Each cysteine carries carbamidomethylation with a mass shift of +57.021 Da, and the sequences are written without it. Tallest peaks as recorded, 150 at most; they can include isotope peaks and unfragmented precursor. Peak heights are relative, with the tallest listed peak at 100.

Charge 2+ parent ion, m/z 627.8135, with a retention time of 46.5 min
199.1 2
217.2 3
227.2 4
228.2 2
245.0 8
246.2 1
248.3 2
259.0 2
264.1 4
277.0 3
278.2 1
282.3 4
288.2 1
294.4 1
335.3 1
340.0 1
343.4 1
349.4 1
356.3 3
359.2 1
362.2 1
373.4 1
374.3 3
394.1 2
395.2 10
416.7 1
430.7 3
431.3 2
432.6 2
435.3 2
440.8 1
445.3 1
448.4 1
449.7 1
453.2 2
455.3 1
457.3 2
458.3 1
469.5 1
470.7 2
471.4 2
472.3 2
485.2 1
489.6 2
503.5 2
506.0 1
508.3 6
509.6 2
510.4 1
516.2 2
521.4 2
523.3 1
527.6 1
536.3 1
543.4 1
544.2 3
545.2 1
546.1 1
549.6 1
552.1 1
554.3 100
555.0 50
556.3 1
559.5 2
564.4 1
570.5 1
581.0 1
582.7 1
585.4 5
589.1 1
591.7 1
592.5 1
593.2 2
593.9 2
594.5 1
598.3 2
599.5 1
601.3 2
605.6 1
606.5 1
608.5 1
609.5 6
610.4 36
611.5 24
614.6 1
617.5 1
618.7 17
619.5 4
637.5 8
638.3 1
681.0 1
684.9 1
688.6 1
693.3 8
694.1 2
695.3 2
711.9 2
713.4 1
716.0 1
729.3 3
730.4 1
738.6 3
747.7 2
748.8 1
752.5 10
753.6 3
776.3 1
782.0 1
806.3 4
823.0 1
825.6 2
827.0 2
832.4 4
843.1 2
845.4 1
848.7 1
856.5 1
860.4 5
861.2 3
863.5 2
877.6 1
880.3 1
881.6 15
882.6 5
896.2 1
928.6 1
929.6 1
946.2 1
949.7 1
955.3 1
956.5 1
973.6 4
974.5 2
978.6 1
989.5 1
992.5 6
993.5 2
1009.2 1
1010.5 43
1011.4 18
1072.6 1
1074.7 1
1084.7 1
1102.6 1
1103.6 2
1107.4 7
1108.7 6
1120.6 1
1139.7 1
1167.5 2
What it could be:
* FPEEDEILEK[+6.0201]: near certain
Monoisotopic mass: 1253.6123 Da
Precursor error: +0.1 ppm
Share of listed intensity explained: 49%
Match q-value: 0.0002
Taxon: Mus musculus
Precursor neutral mass: 1253.612 Da
Order taken from the database: E9-K10
Annotation:
a2: 217.2
b2-H2O: 227.2
b2: 245.0
y2: 282.3
b3-H2O: 356.3
b3: 374.3
y3: 395.2
y4: 508.3
y9(2+): 554.3
precursor-H2O(2+): 618.7
y5: 637.5
y5 iso1: 638.3
b6-H2O: 729.3
b6-H2O iso1: 730.4
y6: 752.5
y6 iso1: 753.6
a7: 832.4
b7: 860.4
y7-H2O: 863.5
y7: 881.6
y7 iso1: 882.6
b8: 973.6
b8 iso1: 974.5
y8-H2O: 992.5
y8-H2O iso1: 993.5
y8: 1010.5
y8 iso1: 1011.4

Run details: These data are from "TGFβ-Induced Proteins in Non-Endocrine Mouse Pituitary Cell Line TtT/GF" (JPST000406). The sample comes from Mus musculus. Conditions of this sample: strain: TtT/GF; material: cultured cells; silac mix: vehicle (light) and TGFβ (heavy); fraction: fraction 1. Proteolytic enzyme: trypsin. Note that the instrument was LTQ Orbitrap. Fragments were measured at unit resolution, so match them within 0.5 m/z.